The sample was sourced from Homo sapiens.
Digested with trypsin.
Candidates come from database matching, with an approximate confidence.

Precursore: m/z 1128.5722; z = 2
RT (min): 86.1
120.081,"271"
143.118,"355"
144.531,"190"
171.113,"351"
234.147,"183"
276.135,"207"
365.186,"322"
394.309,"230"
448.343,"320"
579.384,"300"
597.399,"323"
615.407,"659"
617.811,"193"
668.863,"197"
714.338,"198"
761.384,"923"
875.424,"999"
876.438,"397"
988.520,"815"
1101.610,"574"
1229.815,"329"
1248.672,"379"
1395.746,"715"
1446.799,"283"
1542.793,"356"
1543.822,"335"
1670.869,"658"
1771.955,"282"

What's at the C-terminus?
Residue: lysine (K).

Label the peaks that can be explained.
234.147 [y2], 365.186 [y3], 761.384 [y7], 875.424 [y8], 988.520 [y9], 1101.610 [y10], 1248.672 [y11], 1395.746 [y12], 1542.793 [y13], 1670.869 [y15], 171.113 [b2], 714.338 [b8], 143.118 [a2], 276.135 [GAF internal], 120.081 [imm(F)]

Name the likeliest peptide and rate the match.
AVANETGAFFFLINGPEIMSK
Posterior probability: 99%